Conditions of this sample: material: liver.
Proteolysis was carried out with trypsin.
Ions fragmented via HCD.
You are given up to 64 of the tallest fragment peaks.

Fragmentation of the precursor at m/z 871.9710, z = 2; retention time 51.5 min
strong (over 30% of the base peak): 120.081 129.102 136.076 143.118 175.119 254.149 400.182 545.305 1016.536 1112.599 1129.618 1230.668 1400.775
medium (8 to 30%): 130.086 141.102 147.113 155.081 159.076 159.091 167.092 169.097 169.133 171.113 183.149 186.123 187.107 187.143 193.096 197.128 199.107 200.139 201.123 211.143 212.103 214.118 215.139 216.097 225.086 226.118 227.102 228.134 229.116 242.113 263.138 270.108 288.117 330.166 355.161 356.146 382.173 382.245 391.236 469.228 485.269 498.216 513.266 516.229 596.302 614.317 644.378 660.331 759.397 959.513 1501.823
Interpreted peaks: 175.119 is y1 +R | 545.305 is y4 +EIQ | 660.331 is y5 +D | 759.397 is y6 +V | 959.513 is y8 +SL | 1016.536 is y9 +G | 1129.618 is y10 +L | 1230.668 is y11 +T | 1400.775 is y13 +GL | 1501.823 is y14 +T | 242.113 is b2 +[Carbamidomethyl]-SP | 400.182 is b4 +TG | 513.266 is b5 +L | 614.317 is b6 +T | 1112.599 is y10-NH3 | 382.173 is b4-H2O | 596.302 is b6-H2O | 214.118 is a2 | 485.269 is a5
Ranked matches:
#1 [Carbamidomethyl]-SPTGLTLGSLVDEIQR, probability 0.65